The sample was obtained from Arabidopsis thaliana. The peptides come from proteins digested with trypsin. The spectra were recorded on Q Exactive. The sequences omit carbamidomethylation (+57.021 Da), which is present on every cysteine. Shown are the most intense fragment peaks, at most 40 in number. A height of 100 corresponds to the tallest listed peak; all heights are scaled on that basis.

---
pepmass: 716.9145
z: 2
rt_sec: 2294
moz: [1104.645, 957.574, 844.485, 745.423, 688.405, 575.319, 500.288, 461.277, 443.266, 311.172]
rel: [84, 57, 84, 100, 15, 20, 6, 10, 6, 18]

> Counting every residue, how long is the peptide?
14 residues.

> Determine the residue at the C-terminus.
That is lysine (K).

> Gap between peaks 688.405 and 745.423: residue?
Peak-to-peak difference 57.018; matches glycine (G), residue mass 57.021.

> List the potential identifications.
GASIFLVGINNSIK
Probability: 0.99

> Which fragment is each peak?
311.17	b4-18
443.27	y4-18
461.28	y4
575.32	y5
688.41	b7
745.42	b8
844.49	y8
957.57	y9
1104.65	y10

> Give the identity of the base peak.
The signal at m/z 745.423 is annotated b8: the first 8 residues (GASIFLVG), charge 1+.

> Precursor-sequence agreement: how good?
By calculation the m/z is 716.9116, which means an error of +4.1 ppm.

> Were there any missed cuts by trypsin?
No missed sites.